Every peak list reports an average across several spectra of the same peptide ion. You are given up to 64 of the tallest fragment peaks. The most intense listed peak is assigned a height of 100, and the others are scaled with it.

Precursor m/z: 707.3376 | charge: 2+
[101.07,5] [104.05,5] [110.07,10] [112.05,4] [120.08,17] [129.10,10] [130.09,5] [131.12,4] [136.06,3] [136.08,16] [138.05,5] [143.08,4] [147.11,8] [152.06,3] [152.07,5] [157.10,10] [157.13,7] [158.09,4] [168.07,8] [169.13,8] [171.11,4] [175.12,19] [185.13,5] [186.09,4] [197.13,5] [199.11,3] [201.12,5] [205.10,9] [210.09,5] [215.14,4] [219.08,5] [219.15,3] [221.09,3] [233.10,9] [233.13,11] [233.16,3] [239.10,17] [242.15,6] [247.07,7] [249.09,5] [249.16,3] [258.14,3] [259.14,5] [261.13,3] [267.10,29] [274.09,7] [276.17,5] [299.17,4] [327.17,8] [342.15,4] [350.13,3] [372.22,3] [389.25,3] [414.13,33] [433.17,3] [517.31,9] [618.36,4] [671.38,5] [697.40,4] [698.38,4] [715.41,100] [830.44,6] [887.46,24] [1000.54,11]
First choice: Y(diox)AM(ox)IGDPTGALTR, almost certain, 99%
Mods: dioxidation on Y1 and oxidation on M3 | Elemental formula: C59H96N16O22S | Monoisotopic mass: 1412.6606 Da | Matched intensity: 69% | Protein's organism: Escherichia coli | Order not fixed by the main ion series: Y1-A2, G9-A10
Peak identities:
104.05 → immonium M
136.08 → immonium Y
157.13 → internal AL-CO
158.09 → y1-NH3
168.07 → a1
171.11 → internal IG
175.12 → y1
185.13 → internal AL
197.13 → internal LT-H2O
199.11 → internal PT
215.14 → internal LT
219.08 → internal AM(ox)
233.13 → internal M(ox)I-CO
239.10 → a2
242.15 → internal GAL
249.09 → b2-H2O
259.14 → y2-NH3
261.13 → internal M(ox)I
267.10 → b2
276.17 → y2
327.17 → internal PTGA
350.13 → b3-CH4SO
372.22 → y3-NH3
389.25 → y3
414.13 → b3
433.17 → internal M(ox)IGD
517.31 → y5
618.36 → y6
697.40 → y7-H2O
698.38 → y7-NH3
715.41 → y7
830.44 → y8
887.46 → y9
1000.54 → y10

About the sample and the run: Sampled organism(s): Escherichia coli. Frag. method: HCD.